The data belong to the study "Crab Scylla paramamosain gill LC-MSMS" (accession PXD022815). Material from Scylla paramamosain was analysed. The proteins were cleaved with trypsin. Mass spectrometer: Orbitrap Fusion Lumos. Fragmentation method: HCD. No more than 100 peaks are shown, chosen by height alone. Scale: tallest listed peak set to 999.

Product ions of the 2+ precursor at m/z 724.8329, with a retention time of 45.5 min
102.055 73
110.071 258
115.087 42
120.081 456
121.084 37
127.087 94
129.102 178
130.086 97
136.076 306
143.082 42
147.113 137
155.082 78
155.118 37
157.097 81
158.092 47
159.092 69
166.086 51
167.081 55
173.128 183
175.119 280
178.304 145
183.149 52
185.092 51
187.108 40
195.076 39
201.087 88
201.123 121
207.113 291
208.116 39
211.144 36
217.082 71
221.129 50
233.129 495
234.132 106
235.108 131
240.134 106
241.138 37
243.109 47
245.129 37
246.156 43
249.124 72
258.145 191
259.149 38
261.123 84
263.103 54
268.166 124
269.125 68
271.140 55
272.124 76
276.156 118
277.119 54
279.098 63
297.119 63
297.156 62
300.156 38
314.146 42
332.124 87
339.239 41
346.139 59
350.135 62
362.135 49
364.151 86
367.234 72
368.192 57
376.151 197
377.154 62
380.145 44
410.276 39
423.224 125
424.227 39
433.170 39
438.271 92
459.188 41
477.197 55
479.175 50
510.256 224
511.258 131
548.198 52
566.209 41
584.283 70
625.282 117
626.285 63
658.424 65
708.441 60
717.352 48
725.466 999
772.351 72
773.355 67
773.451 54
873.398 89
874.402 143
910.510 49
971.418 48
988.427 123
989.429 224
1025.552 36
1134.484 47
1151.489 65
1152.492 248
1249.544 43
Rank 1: LSPYDTFDSFEK
Match confidence: very high
Mods: none | Monoisotopic mass: 1447.6507 Da | Explained intensity: 37% | Backbone bonds with an ion: 10 of 11 | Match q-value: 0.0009 | Peptide ends: one end was not made by the enzyme | Residues whose order the peaks leave open: L1-S2
Fragment assignments: 102.055 immonium E, 120.081 immonium F, 121.084 immonium F isotope, 129.102 y(1)-18, 130.086 y(1)-17, 136.076 immonium Y, 147.113 y(1), 173.128 a(2), 201.123 b(2), 258.145 y(2)-18, 259.149 y(2)-18 isotope, 276.156 y(2), 332.124 int. FDS-18, 346.139 int. DTF-18, 350.135 int. FDS, 362.135 int. YDT-18, 364.151 int. DTF, 376.151 int. PYD, 377.154 int. PYD isotope, 380.145 int. YDT, 423.224 y(3), 424.227 y(3) isotope, 477.197 int. PYDT, 479.175 int. DTFD, 510.256 y(4), 511.258 y(4) isotope, 625.282 y(5), 626.285 y(5) isotope, 772.351 y(6), 773.355 y(6) isotope, 873.398 y(7), 988.427 y(8), 1151.489 y(9)